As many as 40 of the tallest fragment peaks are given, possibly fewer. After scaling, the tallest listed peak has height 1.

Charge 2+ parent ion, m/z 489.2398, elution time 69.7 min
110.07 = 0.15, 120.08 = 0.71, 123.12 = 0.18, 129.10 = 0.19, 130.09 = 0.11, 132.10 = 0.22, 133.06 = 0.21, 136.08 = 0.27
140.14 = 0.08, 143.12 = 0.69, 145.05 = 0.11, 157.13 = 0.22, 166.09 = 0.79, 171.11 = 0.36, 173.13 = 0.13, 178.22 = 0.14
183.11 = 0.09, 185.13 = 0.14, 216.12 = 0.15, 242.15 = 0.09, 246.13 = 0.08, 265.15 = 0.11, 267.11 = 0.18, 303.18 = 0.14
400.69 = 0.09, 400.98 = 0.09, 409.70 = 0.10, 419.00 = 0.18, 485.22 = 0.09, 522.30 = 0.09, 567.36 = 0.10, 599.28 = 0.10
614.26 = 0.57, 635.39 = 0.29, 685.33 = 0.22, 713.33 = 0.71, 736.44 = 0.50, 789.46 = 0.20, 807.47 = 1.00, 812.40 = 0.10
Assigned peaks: 166.09 is y1; 265.15 is y2; 267.11 is b2; 485.22 is b4; 614.26 is b5; 713.33 is b6; 812.40 is b7; 685.33 is a6; 110.07 is H immonium; 120.08 is F immonium
Putative peptide: HEFAEVVF
Certainty: very high, 98%
Runners-up: none in contention
Modifications: none
Formula: C47H64N10O13
Monoisotopic mass: 976.4654 Da
Cleavages seen: 5 of 7
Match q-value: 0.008
Protein match: Transthyretin (TTR, O46375)
Residues: 108-115
Protein's organism: Bos taurus
Stretches of unproven order: H1-E2, F3-A4

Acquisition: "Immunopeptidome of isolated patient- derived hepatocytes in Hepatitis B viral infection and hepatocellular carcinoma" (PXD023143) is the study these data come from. Material from Homo sapiens was analysed. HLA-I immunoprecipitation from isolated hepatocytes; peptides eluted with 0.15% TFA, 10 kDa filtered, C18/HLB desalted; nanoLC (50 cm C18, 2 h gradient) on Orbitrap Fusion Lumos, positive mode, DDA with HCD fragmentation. The sample: extract: HLA-I bound peptides (immunoprecipitation). Prep note: protease digestion skipped. Fragmentation by HCD; spectra measured on Orbitrap Fusion Lumos.